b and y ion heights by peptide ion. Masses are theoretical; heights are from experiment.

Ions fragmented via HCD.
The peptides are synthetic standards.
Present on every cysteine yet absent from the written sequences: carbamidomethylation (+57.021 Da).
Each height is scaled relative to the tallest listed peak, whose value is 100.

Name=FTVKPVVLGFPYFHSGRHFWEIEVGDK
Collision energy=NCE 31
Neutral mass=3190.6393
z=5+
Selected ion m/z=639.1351
  702.0060 [100.0] y17 3+
  672.4079 [35.5] b6
  771.4763 [35.3] b7
  770.0360 [30.8] y19 3+
  1052.5054 [23.1] y17 2+
  807.7307 [17.4] y20 3+
  751.0288 [16.2] y18 3+
  848.9131 [15.7] y14 2+
  922.4474 [15.4] y15 2+
  780.3837 [12.4] y13 2+
  249.1234 [11.2] b2
  418.2296 [10.1] y4
  147.1128 [7.9] y1
  319.1612 [7.9] y3
  1003.9790 [7.2] y16 2+
  941.5818 [5.5] b9
  1154.5503 [5.4] y19 2+
  736.8677 [5.0] y12 2+
  615.3007 [4.9] y15 3+
  566.2778 [4.7] y14 3+
  669.6551 [4.5] y16 3+
  789.3989 [4.2] y7
  547.2722 [4.2] y5
  975.4782 [3.5] y8
  906.1272 [3.2] y23 3+
  660.3563 [3.0] y6
  476.2867 [2.9] b4
  386.2418 [2.6] b7 2+
  1260.6266 [2.5] y21 2+
  1211.0924 [1.9] y20 2+
  573.3395 [1.6] b5
  336.7076 [1.6] b6 2+
  840.7535 [1.6] y21 3+
  708.3569 [1.5] y11 2+
  262.1397 [1.4] y2
  1122.5466 [1.2] y9
  348.1918 [1.2] b3

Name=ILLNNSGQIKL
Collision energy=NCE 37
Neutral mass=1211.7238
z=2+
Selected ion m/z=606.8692
  227.1754 [100.0] b2
  986.5629 [64.9] y9
  873.4789 [63.5] y8
  260.1969 [43.2] y2
  132.1019 [38.8] y1
  1099.6470 [24.8] y10
  759.4359 [23.9] y7
  558.3610 [16.6] y5
  645.3930 [16.4] y6
  953.5414 [15.7] b9
  373.2809 [14.8] y3

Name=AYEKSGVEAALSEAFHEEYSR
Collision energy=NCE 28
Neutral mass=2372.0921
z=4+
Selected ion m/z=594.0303
  627.7729 [100.0] y10 2+
  684.3149 [62.9] y11 2+
  719.8335 [33.0] y12 2+
  820.3584 [20.8] y6
  755.3521 [19.8] y13 2+
  864.4098 [17.4] b8
  1006.4840 [16.0] b10
  468.2271 [15.0] b9 2+
  519.7356 [14.3] y8 2+
  584.2569 [13.9] y9 2+
  713.6711 [12.7] y19 3+
  935.4469 [12.5] b9
  235.1077 [12.2] b2
  683.2995 [11.9] y5
  735.3672 [11.1] b7
  432.7085 [10.2] b8 2+
  410.6828 [8.9] y6 2+
  484.2170 [8.4] y7 2+
  967.4268 [7.7] y7
  819.8734 [6.2] y14 2+
  554.2569 [5.4] y4
  768.0256 [5.1] y20 3+
  1038.4640 [4.9] y8
  670.6570 [4.9] y18 3+
  636.2988 [4.2] b6
  456.5457 [4.1] y11 3+
  1254.5386 [4.1] y10
  503.7456 [3.5] b10 2+
  425.2143 [3.3] y3
  364.1503 [2.9] b3
  175.1190 [2.6] y1
  262.1510 [1.5] y2
  897.9183 [1.3] y16 2+
  1167.5065 [1.1] y9

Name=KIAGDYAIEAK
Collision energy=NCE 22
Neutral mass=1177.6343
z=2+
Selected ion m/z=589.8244
  937.4625 [100.0] y9
  1050.5466 [78.1] y10
  961.4989 [48.2] b9
  218.1499 [42.0] y2
  242.1863 [18.7] b2
  866.4254 [18.3] y8
  485.2718 [12.8] b5
  1032.5360 [12.8] b10
  694.3770 [9.5] y6
  347.1925 [8.1] y3
  832.4564 [5.2] b8
  147.1128 [5.1] y1
  525.7769 [4.1] y10 2+
  313.2234 [2.8] b3